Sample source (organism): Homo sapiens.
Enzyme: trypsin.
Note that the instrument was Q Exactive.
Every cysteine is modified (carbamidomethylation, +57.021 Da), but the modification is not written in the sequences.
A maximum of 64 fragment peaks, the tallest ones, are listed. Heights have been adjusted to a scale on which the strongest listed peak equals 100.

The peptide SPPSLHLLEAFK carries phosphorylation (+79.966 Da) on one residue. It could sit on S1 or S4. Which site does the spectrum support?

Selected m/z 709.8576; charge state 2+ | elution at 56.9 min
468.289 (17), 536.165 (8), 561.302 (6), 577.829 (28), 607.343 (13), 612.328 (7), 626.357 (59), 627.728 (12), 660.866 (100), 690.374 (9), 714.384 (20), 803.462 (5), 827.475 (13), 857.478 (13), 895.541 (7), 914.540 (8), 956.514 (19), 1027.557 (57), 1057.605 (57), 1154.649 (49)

S(+79.97)PPSLHLLEAFK, with S1 as the site. Ion(s) y11++ at 626.357, y9 at 1057.605 and y10 at 1154.649: match for S1, no match for S4.

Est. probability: 99%
Explained peaks:
577.829 → y10++
607.343 → y5
626.357 → y11++
660.866 → parent-H3PO4++
714.384 → b7-H3PO4
827.475 → b8-H3PO4
857.478 → y7
956.514 → b9-H3PO4
1027.557 → b10-H3PO4
1057.605 → y9
1154.649 → y10